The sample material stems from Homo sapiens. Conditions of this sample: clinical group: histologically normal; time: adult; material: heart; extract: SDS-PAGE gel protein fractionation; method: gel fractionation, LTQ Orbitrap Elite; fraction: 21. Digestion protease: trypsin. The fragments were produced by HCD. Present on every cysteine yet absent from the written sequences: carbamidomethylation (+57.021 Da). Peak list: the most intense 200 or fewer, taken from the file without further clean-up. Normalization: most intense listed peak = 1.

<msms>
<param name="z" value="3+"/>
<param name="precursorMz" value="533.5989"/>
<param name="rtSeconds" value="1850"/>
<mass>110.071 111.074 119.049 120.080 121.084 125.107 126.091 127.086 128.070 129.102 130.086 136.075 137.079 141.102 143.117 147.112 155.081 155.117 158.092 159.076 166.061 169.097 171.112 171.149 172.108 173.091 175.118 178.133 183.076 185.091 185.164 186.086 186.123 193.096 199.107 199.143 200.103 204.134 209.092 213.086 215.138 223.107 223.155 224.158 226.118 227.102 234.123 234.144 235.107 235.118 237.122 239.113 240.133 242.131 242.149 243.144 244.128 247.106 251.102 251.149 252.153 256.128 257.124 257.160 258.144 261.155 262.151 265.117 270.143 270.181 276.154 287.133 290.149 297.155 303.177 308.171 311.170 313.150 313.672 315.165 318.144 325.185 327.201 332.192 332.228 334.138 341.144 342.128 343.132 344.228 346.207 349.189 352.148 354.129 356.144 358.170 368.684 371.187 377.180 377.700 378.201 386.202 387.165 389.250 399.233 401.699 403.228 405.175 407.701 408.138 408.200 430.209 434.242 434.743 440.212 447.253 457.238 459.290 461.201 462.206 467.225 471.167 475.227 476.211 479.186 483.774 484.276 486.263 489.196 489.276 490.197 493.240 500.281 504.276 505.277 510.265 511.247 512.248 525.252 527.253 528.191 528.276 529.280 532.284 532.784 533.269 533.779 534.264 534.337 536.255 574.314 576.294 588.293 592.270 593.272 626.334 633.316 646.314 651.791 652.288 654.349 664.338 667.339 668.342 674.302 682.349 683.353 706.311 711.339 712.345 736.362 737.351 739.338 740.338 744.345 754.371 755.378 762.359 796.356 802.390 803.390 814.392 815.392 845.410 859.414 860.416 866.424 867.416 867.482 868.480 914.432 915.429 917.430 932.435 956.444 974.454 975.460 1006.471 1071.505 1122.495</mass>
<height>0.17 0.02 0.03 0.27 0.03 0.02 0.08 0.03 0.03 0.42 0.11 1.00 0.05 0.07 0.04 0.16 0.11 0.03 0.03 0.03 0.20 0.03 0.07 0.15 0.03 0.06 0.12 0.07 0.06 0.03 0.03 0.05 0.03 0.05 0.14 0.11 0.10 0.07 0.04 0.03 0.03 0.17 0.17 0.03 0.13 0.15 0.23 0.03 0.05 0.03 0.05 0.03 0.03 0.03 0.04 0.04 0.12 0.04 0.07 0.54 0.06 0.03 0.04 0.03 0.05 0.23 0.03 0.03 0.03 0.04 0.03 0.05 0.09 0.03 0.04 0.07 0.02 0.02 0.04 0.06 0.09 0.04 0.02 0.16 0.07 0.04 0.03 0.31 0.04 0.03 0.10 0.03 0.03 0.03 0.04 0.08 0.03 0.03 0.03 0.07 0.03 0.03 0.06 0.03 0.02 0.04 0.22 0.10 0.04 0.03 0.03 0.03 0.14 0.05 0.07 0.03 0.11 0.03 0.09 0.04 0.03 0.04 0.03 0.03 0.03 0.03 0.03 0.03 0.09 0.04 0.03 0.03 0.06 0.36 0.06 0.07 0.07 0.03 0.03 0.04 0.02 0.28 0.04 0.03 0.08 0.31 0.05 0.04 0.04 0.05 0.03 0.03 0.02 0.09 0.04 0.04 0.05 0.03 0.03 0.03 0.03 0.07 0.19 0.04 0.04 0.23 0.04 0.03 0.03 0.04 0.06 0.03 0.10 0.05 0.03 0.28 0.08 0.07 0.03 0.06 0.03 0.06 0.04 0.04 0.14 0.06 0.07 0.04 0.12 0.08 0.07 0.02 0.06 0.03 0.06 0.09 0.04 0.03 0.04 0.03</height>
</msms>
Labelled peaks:
ion	m/z
immonium Y	136.075
y1-H2O	129.102
y5	504.276
b5	528.276
y7	754.371
y2	261.155
b7	682.349
y4	403.228
y6	667.339
y3	332.192
y1	147.112
internal APG	226.118
y2-NH3	244.128
y1-NH3	130.086
b4	457.238
internal PGYS	405.175
y9	974.454
internal PGY	318.144
internal TGQA	358.170
y7 iso1	755.378
b5-H2O	510.265
b7-H2O	664.338
b4-NH3	440.212
b1	171.112
b5-NH3	511.247
b9-H2O	914.432
y3-NH3	315.165
a5	500.281
y8	917.430
y5 iso1	505.277
y7-H2O	736.362
y9-H2O	956.444
y10^2+	536.255
internal TGQ	287.133
immonium Y iso1	137.079
y10-H2O^2+	527.253
b5 iso1	529.280
b7 iso1	683.353
y10	1071.505
internal GQA	257.124
a1	143.117
y2-H2O	243.144
y9 iso1	975.460
y6 iso1	668.342
internal SYT-H2O	334.138
b8	845.410
internal QAP	297.155
y7-H2O^2+	368.684
internal SYT	352.148
b5-NH3^2+	256.128
b9	932.435
y5-H2O	486.263
y4-NH3	386.202
y7-NH3	737.351
b2-NH3^2+	128.070
b5-NH3 iso1	512.248
b9-H2O iso1	915.429
b3-H2O	311.170
Sequence: (ac)-KTGQAPGYSYTAANK
Match confidence: 99%
Calculated monoisotopic mass: 1597.7736 Da | Matched intensity: 41% | From protein: Cytochrome c (CYCS, P99999) | Residues the ladder does not order: T2-Q4